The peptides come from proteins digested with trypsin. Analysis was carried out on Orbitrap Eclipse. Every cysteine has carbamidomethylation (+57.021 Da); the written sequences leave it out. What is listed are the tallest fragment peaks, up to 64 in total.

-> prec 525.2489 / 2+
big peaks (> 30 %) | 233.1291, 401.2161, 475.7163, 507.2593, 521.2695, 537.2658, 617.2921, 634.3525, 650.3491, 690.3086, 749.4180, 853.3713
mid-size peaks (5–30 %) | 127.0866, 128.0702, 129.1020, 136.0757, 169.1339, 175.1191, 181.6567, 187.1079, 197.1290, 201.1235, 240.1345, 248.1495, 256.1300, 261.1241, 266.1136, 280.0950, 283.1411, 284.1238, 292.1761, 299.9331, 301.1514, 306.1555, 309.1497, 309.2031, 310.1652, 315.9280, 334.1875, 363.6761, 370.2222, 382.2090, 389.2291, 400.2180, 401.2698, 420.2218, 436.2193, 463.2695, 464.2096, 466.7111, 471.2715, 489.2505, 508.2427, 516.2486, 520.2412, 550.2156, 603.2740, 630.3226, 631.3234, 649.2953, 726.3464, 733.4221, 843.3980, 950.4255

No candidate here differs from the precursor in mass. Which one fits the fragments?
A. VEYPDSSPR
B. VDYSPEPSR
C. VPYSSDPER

VPYSSDPER, listed as C.

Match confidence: 99%
Matched peaks:
- 175.1191: y_1
- 401.2161: y_3
- 516.2486: y_4
- 603.2740: y_5
- 690.3086: y_6
- 853.3713: y_7
- 950.4255: y_8
- 475.7163: y_8^2
- 197.1290: b_2
- 466.7111: y_8-H2O^2
- 169.1339: a_2
- 550.2156: internal PYSSD
- 136.0757: imm Y